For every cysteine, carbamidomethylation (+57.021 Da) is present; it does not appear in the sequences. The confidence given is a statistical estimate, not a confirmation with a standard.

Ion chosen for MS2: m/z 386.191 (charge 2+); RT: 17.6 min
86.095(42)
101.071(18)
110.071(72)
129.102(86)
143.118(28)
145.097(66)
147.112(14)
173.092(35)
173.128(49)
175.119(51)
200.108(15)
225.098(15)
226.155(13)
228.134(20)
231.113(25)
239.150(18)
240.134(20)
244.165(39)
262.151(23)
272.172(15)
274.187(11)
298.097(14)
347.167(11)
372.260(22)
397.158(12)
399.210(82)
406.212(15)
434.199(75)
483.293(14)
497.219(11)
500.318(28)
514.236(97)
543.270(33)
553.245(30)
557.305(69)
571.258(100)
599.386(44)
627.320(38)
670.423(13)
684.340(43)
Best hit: SIHSGDR
Reliability: very high
Modifications: none | Theoretical neutral mass: 770.3671 Da | Matched intensity: 33% | Backbone bonds with an ion: 5 of 6 | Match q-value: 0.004 | Residues whose order the peaks leave open: G5-D6
Explained peaks:
m/z 571.258: y5
m/z 434.199: y4
m/z 110.071: immonium H
m/z 175.119: y1
m/z 173.128: a2
m/z 684.340: y6
m/z 86.095: immonium L/I
m/z 553.245: y5-H2O
m/z 347.167: y3

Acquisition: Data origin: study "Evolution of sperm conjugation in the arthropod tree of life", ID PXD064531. The study traces how sperm conjugation evolved across arthropods and uses comparative proteomics of spermatostyles (sperm conjugate structures) from true bugs to test for molecular convergence with beetles. Spermatostyles pooled from several males were prepared in two replicate samples per species, each split into four gel slices. Recorded for this sample: organism: Cuerna striata; material: spermatostyles (pooled from several males); extract: SDS-PAGE gel slice, in-gel tryptic digest; fraction: gel slice 3. Proteolytic enzyme: trypsin. Spectra from Orbitrap Fusion Lumos.